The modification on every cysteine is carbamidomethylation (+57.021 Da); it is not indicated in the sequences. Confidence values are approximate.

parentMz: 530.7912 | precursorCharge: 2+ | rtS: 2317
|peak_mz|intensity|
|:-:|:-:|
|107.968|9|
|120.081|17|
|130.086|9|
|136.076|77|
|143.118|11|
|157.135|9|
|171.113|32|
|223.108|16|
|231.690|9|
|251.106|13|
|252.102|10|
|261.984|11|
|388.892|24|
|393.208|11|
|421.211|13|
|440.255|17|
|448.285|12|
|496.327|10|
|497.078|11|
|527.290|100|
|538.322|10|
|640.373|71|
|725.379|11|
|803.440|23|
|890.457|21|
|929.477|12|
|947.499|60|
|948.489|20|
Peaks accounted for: 440.255: y4, 527.290: y5, 640.373: y6, 803.440: y7, 890.457: y8, 947.499: y9, 171.113: b2, 421.211: b4, 929.477: y9-H2O, 143.118: a2, 223.108: int SY-CO, 251.106: int SY, 136.076: imm. Y
First choice: IGSYLSASTR(+6.02) (prob. 0.99)
Precursor mass error: +2.1 ppm
Protein match: N-terminal kinase-like protein (SCYL1, Q96KG9)
Location: 455-464
Organism: Homo sapiens
Precursor neutral mass: 1059.568 Da

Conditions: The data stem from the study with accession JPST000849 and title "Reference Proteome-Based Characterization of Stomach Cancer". Source species: Homo sapiens. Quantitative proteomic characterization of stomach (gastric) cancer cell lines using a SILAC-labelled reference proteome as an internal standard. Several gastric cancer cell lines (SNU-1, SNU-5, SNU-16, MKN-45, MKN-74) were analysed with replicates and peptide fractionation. The sample: strain: MKN-45; material: cells; health: stomach cancer; fraction: fraction 7. The protein sample was treated with trypsin for digestion. MS2 spectra: HCD, acquired on Q Exactive.